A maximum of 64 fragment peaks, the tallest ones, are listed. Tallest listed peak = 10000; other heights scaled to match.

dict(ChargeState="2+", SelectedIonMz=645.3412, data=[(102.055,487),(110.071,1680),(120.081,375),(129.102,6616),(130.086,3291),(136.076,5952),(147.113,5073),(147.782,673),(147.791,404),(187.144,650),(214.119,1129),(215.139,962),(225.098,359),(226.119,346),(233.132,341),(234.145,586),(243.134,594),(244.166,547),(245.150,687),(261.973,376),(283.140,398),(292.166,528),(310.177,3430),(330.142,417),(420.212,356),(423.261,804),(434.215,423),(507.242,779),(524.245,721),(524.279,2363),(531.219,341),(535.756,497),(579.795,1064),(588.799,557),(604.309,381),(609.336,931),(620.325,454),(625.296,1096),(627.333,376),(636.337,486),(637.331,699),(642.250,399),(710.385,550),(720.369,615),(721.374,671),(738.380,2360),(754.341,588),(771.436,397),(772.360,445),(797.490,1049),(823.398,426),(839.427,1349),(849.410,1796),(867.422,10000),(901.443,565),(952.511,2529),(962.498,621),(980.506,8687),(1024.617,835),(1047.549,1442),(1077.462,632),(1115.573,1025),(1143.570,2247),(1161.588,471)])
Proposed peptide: unassigned
Measured neutral mass: 1288.668 Da

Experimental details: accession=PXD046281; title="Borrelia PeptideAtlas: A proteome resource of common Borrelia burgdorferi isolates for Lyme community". The material is from Borreliella burgdorferi. Recorded for this sample: run type: fraction series; strain: B31-5A4; extract: total proteome, high pH reversed-phase fractionation; fraction: fraction 13.